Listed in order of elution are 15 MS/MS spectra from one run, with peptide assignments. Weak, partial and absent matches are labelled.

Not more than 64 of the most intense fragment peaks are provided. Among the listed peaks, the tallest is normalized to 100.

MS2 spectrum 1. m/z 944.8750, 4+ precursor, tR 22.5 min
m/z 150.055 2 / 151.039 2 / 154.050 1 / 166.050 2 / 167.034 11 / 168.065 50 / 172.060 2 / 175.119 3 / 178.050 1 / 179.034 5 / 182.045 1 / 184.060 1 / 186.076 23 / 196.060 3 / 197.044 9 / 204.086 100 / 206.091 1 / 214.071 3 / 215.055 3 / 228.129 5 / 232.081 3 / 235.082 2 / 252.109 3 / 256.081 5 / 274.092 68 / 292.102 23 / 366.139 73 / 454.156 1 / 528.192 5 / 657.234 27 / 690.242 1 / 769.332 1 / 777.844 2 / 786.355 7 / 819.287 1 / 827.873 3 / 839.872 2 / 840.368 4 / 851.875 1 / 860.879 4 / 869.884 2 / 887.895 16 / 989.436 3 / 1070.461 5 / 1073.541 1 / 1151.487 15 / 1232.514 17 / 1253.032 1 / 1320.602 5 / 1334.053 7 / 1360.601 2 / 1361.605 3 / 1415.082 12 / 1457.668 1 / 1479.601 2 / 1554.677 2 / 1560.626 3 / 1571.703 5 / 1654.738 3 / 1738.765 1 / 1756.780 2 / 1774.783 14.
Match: N(HexNAc4Hex5NeuAc2)HSC(cam)EPC(cam)QTLAVR (0.90)
Molecular formula: C146H238N28O83S2 | Calculated mass: 3775.4705 Da | Mass error: +0.1 ppm | Observed mass: 3775.471 Da
Fragment matches: HexNAc-2H2O 168.065 | y1 175.119 | HexNAc-H2O 186.076 | HexNAc 204.086 | b2-17 235.082 | b2 252.109 | NeuAc-H2O 274.092 | NeuAc 292.102 | HexHexNAc 366.139 | Hex2HexNAc 528.192 | HexHexNAcNeuAc 657.234 | Y0^2 786.355 | Y1^2 887.895 | Y2^2 989.436 | Y3^2 1070.461 | y9 1073.541 | Y4^2 1151.487 | Y5^2 1232.514 | y11 1320.602 | y12 1457.668 | Y0 1571.703 | Y1 1774.783

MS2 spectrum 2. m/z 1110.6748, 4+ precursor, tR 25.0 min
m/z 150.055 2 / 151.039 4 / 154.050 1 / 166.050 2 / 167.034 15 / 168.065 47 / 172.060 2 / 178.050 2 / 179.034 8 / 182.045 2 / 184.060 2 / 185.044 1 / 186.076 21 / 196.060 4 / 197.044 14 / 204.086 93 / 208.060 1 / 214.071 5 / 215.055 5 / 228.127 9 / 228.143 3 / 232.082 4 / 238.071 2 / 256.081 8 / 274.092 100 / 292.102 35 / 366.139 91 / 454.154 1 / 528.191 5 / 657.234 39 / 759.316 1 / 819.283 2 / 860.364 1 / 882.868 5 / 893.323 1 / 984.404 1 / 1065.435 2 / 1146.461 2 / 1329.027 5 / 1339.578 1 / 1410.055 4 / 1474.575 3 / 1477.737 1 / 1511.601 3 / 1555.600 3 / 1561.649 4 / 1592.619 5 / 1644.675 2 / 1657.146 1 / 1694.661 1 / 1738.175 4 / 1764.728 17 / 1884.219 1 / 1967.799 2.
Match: no confident match
Observed mass: 4438.670 Da

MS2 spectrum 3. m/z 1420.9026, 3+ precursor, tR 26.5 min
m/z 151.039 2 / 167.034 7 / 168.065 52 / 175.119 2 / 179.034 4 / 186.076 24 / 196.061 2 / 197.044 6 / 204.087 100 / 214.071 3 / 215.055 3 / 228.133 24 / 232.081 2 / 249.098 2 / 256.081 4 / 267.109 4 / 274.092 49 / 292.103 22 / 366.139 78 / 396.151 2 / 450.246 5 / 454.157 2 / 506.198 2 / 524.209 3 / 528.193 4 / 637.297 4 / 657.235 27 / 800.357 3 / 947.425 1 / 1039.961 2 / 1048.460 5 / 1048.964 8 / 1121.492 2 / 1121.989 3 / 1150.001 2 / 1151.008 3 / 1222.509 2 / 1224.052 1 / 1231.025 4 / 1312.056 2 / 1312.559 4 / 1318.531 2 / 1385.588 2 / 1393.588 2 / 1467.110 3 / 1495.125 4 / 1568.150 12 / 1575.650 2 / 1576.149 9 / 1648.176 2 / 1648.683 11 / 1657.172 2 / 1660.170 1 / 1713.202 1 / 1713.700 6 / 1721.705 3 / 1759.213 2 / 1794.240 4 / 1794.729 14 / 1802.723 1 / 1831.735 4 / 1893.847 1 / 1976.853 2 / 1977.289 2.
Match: EHEGAIYPDNTTDFQR carrying about 2368 Da of N-glycan of unsettled composition (0.90)
Observed mass: 4259.686 Da
Fragment matches: HexNAc-2H2O 168.065 | y1 175.119 | HexNAc-H2O 186.076 | HexNAc 204.087 | b2-18 249.098 | b2 267.109 | NeuAc-H2O 274.092 | NeuAc 292.103 | HexHexNAc 366.139 | b3 396.151 | y3 450.246 | b5-18 506.198 | b5 524.209 | Hex2HexNAc 528.193 | b6 637.297 | HexHexNAcNeuAc 657.235 | b7 800.357 | Y1^2 1048.460 | Y1^2 isotope 1048.964 | Y1+Fuc^2 1121.492 | Y1+Fuc^2 isotope 1121.989 | Y2^2 1150.001 | Y3^2 1231.025 | Y4^2 1312.056 | Y4^2 isotope 1312.559

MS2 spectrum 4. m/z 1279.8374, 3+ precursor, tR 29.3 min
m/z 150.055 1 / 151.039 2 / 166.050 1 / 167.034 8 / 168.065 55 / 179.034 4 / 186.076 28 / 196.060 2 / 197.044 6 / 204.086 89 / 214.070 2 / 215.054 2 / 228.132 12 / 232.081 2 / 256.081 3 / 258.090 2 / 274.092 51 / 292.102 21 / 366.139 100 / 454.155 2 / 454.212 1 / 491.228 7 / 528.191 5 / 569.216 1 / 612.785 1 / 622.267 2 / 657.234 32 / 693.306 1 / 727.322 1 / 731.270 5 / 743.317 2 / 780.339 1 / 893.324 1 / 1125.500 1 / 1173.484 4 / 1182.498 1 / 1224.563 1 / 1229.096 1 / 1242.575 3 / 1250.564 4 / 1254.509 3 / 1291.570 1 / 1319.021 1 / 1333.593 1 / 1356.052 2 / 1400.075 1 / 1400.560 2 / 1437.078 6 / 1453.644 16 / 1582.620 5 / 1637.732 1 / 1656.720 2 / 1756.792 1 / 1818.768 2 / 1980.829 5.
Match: LGNWSAMPSC(cam)K with an N-glycan of about 2587 Da, composition not settled (0.90)
Observed mass: 3836.490 Da
Fragment matches: HexNAc-2H2O 168.065 | HexNAc-H2O 186.076 | HexNAc 204.086 | NeuAc-H2O 274.092 | NeuAc 292.102 | HexHexNAc 366.139 | b4-17 454.212 | y4 491.228 | Hex2HexNAc 528.191 | y5 622.267 | HexHexNAcNeuAc 657.234 | y6 693.306 | Y1^2 727.322 | b7-17 743.317 | y7 780.339 | Y0 1250.564 | Y1 1453.644 | Y2 1656.720 | Y3 1818.768 | Y4 1980.829

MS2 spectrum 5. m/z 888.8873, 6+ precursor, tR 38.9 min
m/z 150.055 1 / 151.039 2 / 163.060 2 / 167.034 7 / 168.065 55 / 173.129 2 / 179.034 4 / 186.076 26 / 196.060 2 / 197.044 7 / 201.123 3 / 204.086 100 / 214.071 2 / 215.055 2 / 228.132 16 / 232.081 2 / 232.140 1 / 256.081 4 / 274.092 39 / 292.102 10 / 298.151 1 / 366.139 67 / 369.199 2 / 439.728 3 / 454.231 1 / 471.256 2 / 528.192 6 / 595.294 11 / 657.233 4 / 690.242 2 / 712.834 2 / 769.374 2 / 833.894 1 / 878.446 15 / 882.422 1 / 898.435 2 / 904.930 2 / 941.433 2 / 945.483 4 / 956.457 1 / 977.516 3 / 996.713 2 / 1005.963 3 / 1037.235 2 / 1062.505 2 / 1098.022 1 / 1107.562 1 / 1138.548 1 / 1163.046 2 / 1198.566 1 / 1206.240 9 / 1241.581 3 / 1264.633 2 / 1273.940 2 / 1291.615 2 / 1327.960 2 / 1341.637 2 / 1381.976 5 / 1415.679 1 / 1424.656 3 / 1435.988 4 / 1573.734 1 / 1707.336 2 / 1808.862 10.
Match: SLGNVNFTVSAEALESQELC(cam)GTEVPSVPEHGR carrying about 1915 Da of N-glycan of unsettled composition (0.90)
Observed mass: 5327.280 Da
Fragment matches: HexNAc-2H2O 168.065 | a2 173.129 | HexNAc-H2O 186.076 | b2 201.123 | HexNAc 204.086 | y2 232.140 | y5^2 298.151 | HexHexNAc 366.139 | y3 369.199 | y8^2 439.728 | b5-17 454.231 | b5 471.256 | Hex2HexNAc 528.192 | y5 595.294 | y13^2 712.834 | y14^2 769.374 | y15^2 833.894 | y8 878.446 | Y1^4 904.930 | y17^2 941.433 | y9 977.516 | y18^2 1005.963 | y19^2 1062.505 | y20^2 1098.022 | Y0^3 1138.548 | Y1^3 1206.240 | y23^2 1241.581 | y12 1264.633 | Y2^3 1273.940 | Y3^3 1327.960 | y25^2 1341.637 | Y4^3 1381.976 | y13 1424.656 | Y5^3 1435.988 | Y1^2 1808.862

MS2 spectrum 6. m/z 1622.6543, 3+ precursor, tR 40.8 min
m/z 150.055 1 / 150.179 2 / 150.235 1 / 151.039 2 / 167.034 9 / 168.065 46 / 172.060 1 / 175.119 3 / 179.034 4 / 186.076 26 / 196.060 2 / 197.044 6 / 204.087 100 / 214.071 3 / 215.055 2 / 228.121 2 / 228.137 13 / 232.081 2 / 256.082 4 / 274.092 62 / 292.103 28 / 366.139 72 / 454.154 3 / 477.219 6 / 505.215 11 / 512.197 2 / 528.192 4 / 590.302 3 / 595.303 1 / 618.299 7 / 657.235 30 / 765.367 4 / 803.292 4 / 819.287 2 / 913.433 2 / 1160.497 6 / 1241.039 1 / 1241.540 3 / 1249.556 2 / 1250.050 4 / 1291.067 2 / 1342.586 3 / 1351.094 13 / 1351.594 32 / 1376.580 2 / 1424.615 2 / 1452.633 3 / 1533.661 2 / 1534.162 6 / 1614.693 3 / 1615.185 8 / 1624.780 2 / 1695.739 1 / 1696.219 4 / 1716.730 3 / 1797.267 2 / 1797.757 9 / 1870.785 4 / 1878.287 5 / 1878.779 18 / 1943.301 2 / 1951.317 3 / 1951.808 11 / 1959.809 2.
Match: unassigned
Observed mass: 4864.941 Da

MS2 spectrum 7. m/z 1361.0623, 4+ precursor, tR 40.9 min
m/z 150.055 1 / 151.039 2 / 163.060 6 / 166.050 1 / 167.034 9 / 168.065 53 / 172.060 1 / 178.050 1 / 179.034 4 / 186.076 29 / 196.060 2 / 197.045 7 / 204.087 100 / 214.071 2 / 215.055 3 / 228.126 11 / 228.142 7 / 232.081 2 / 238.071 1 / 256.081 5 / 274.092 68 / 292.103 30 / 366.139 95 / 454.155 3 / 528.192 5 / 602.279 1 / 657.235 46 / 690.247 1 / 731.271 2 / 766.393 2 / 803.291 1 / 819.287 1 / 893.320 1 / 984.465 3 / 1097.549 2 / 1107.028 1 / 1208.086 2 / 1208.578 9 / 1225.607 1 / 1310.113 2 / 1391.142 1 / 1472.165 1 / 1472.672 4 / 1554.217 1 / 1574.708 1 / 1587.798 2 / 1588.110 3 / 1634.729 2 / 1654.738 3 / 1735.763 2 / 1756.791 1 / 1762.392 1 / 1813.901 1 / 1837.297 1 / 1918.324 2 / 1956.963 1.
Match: TLN(HexNAc6Hex7NeuAc3)QSSDELQLSMGNAMFVK selected as M+2 (0.90)
Molecular formula: C216H352N34O122S2 | Calculated mass: 5438.1827 Da | Observed mass: 5440.220 Da (M+2 peak)
Fragment matches: HexNAc-2H2O 168.065 | HexNAc-H2O 186.076 | HexNAc 204.087 | NeuAc-H2O 274.092 | NeuAc 292.103 | HexHexNAc 366.139 | Hex2HexNAc 528.192 | HexHexNAcNeuAc 657.235 | y7 766.393 | y9 984.465 | y10 1097.549 | Y0^2 1107.028 | y11-17 1208.578 | y11 1225.607 | Y2^2 1310.113 | Y3^2 1391.142 | Y4^2 1472.165 | Y4^2 isotope 1472.672

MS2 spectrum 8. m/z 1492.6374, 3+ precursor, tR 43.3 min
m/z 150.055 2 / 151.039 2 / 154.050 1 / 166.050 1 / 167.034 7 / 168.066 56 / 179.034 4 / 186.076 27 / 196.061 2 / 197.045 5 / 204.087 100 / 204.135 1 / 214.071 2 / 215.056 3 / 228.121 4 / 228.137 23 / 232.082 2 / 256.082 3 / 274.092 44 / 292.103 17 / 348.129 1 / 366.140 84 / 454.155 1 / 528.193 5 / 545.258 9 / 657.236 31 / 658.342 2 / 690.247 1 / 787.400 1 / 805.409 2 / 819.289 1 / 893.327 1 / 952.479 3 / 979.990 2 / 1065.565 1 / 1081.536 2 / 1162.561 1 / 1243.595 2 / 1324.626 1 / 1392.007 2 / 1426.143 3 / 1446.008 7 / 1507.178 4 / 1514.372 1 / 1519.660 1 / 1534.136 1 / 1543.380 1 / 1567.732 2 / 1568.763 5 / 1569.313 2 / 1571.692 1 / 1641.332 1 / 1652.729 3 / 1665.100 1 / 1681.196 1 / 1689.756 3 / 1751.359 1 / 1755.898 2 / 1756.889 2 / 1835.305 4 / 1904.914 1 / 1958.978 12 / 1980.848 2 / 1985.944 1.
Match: YLGNATAIFFLPDEGK, glycosylated (about 2718 Da of glycan, composition uncertain), taking the precursor as the M+2 isotope peak (0.90)
Observed mass: 4474.890 Da
Fragment matches: HexNAc-2H2O 168.066 | HexNAc-H2O 186.076 | HexNAc 204.087 | y2 204.135 | HexHexNAc 366.140 | Hex2HexNAc 528.193 | y5 545.258 | y6 658.342 | b8-17 787.400 | y7 805.409 | y8 952.479 | Y1^2 979.990 | y9 1065.565 | b10-17 1081.536 | Y3^2 1162.561 | Y4^2 1243.595 | Y0 1755.898 | Y0 isotope 1756.889 | Y1 1958.978

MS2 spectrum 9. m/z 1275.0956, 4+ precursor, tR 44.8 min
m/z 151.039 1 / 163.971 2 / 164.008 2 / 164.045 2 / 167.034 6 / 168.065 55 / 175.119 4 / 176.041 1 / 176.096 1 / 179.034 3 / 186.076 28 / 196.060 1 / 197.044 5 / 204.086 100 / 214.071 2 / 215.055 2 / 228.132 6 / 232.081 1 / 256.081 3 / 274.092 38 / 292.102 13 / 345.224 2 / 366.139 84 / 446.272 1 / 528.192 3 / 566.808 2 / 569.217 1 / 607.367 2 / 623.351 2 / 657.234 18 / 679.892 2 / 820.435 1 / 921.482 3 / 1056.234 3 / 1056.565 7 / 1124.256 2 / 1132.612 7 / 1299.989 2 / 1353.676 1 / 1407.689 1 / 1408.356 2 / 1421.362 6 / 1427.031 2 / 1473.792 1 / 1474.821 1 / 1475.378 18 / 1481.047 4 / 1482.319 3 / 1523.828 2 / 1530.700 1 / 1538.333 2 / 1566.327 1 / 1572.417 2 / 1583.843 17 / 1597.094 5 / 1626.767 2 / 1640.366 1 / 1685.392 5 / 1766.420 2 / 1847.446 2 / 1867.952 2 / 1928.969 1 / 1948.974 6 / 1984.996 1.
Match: LSLHRPALEDLLLGSEANLTC(cam)TLTGLR with an N-glycan of about 2134 Da, composition not settled (0.90)
Observed mass: 5096.353 Da
Fragment matches: HexNAc-2H2O 168.065 | y1 175.119 | HexNAc-H2O 186.076 | HexNAc 204.086 | internal-NL 228.132 | y3 345.224 | HexHexNAc 366.139 | y4 446.272 | Hex2HexNAc 528.192 | b10^2 566.808 | b5 607.367 | b11^2 623.351 | b12^2 679.892 | y7 820.435 | y8 921.482 | Y1^3 1056.234 | Y1^3 isotope 1056.565 | b10 1132.612 | Y1^2 1583.843 | Y2^2 1685.392 | Y3^2 1766.420 | Y4^2 1847.446

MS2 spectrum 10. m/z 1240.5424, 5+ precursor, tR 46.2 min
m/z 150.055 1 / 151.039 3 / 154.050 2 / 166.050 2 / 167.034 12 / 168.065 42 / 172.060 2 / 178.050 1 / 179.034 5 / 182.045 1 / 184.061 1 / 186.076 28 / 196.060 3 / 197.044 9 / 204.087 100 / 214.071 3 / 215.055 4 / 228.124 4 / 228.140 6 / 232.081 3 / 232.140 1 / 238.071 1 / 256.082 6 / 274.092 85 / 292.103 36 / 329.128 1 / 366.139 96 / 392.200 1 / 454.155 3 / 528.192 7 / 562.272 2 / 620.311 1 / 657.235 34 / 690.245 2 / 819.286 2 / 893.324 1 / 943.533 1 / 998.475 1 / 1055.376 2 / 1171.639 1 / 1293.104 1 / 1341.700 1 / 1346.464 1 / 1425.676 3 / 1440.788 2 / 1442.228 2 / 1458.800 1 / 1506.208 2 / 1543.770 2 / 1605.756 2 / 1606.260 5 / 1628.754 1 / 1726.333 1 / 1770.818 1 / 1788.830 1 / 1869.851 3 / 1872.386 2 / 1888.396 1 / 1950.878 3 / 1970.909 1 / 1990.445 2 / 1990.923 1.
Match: MLFVEPILEVSSLPTTNSTTNSATK plus an N-glycan near 3518 Da; its composition is open (0.90)
Observed mass: 6197.676 Da
Fragment matches: HexNAc-2H2O 168.065 | HexNAc-H2O 186.076 | HexNAc 204.087 | NeuAc-H2O 274.092 | NeuAc 292.103 | HexHexNAc 366.139 | b3 392.200 | Hex2HexNAc 528.192 | b5 620.311 | HexHexNAcNeuAc 657.235 | b8 943.533 | b10 1171.639 | b13-18 1440.788 | Y1^2 1442.228 | b13 1458.800 | Y2^2 1543.770

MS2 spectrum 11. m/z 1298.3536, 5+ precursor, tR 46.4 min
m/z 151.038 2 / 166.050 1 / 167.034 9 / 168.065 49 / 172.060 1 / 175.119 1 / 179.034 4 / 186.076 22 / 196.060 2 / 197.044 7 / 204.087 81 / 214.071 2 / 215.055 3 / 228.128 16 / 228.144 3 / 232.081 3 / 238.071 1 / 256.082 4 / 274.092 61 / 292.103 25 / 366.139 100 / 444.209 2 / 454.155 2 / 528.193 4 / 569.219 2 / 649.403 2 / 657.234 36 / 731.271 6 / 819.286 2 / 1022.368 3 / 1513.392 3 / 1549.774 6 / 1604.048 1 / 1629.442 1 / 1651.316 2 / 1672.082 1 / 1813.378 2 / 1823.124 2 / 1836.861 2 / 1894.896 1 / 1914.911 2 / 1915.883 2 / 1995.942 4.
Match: none found
Observed mass: 6486.732 Da

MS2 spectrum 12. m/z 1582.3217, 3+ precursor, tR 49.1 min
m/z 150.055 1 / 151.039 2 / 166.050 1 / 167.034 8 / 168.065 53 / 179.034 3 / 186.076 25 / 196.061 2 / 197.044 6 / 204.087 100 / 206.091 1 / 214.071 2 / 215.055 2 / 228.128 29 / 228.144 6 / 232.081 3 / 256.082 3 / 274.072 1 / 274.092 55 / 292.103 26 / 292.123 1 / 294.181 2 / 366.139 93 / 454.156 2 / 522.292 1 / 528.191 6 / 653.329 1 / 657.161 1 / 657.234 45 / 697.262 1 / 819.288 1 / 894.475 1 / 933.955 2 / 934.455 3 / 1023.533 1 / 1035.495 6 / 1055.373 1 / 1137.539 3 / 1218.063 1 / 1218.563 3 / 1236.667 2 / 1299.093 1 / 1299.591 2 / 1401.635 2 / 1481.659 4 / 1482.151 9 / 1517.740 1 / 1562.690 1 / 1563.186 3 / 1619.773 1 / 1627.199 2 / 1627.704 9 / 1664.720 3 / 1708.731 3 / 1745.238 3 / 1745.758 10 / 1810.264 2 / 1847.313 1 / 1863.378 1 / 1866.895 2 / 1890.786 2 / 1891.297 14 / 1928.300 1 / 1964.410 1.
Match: LGAC(cam)NDTLQQLMEVFK, glycosylated (about 2878 Da of glycan, composition uncertain) (0.90)
Observed mass: 4743.943 Da
Fragment matches: HexNAc-2H2O 168.065 | HexNAc-H2O 186.076 | HexNAc 204.087 | NeuAc-H2O 274.092 | NeuAc 292.103 | y2 294.181 | HexHexNAc 366.139 | y4 522.292 | Hex2HexNAc 528.191 | y5 653.329 | HexHexNAcNeuAc 657.234 | y7 894.475 | Y0^2 933.955 | Y0^2 isotope 934.455 | Y1^2 1035.495 | Y3^2 1218.063 | Y3^2 isotope 1218.563 | y10 1236.667 | Y4^2 1299.093 | Y4^2 isotope 1299.591 | Y0 1866.895

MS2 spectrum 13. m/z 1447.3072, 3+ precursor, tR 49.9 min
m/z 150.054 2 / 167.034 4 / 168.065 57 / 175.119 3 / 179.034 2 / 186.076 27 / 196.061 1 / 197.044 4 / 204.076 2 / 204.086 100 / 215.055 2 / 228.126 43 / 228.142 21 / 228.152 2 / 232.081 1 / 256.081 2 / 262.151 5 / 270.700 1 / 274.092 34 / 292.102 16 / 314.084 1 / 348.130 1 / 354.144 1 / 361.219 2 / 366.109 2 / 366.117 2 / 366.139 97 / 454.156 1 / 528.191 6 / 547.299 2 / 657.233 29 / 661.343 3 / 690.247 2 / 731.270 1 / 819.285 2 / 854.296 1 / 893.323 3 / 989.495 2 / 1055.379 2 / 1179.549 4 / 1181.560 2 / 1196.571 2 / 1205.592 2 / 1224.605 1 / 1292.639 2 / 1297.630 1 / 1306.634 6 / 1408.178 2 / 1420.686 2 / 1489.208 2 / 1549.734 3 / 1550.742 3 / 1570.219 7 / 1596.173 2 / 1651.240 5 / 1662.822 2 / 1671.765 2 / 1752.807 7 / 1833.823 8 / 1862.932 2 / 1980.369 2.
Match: MLNTSSLLEQLNEQFNWVSR carrying about 1931 Da of N-glycan of unsettled composition (0.90)
Observed mass: 4338.900 Da
Fragment matches: HexNAc-2H2O 168.065 | y1 175.119 | HexNAc-H2O 186.076 | HexNAc 204.086 | y2 262.151 | y3 361.219 | HexHexNAc 366.139 | Hex2HexNAc 528.191 | y4 547.299 | y5 661.343 | b9 989.495 | y9 1179.549 | y10 1292.639 | Y1^2 1306.634 | Y2^2 1408.178 | y11 1420.686 | Y3^2 1489.208 | y12 1549.734 | y12 isotope 1550.742 | Y4^2 1570.219 | Y5^2 1651.240 | y13 1662.822

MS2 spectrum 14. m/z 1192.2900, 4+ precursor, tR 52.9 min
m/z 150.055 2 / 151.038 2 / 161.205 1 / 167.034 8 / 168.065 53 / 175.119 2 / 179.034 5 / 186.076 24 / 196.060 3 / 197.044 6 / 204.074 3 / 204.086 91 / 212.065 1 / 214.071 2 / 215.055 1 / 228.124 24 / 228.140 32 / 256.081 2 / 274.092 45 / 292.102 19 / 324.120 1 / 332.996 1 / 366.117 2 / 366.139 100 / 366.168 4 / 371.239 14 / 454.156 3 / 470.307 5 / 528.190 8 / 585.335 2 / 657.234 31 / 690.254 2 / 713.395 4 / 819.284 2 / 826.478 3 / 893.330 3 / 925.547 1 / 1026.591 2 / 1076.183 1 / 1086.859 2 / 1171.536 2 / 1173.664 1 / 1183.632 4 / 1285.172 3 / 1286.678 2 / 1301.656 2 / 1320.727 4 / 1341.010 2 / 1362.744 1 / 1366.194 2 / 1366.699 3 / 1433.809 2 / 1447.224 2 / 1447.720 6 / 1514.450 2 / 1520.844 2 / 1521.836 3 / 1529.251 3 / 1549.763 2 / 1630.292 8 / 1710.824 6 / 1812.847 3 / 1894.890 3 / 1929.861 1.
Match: VSNQTLSLFFTVLQDVPVR with an N-glycan of about 2603 Da, composition not settled (0.90)
Observed mass: 4765.131 Da
Fragment matches: HexNAc-2H2O 168.065 | y1 175.119 | HexNAc-H2O 186.076 | HexNAc 204.086 | NeuAc-H2O 274.092 | NeuAc 292.102 | HexHexNAc 366.139 | y3 371.239 | y4 470.307 | Hex2HexNAc 528.190 | y5 585.335 | HexHexNAcNeuAc 657.234 | y6 713.395 | y7 826.478 | y8 925.547 | y9 1026.591 | y10 1173.664 | Y1^2 1183.632 | Y2^2 1285.172 | y11 1320.727 | Y3^2 1366.194 | Y3^2 isotope 1366.699 | y12 1433.809 | Y4^2 1447.224 | Y4^2 isotope 1447.720 | y13 1520.844 | y13 isotope 1521.836

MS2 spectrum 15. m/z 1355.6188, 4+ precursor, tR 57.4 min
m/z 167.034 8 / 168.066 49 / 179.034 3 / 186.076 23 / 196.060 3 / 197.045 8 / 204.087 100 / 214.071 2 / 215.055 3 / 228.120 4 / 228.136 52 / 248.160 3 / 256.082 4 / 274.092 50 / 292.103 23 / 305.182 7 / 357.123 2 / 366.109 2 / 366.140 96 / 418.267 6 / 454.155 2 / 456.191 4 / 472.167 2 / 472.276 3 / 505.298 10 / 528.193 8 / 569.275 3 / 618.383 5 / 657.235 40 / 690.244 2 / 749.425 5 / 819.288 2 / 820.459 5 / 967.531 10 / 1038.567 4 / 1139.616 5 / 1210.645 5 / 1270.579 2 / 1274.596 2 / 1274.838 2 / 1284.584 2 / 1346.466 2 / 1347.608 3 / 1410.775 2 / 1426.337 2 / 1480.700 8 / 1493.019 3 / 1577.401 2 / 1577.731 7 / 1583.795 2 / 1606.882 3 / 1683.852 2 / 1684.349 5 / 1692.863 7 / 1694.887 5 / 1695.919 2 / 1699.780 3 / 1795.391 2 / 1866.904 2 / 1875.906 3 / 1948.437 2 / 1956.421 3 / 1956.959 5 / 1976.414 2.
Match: none found
Observed mass: 5418.446 Da

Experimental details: Proteins were digested with trypsin. Precursors were fragmented using HCD.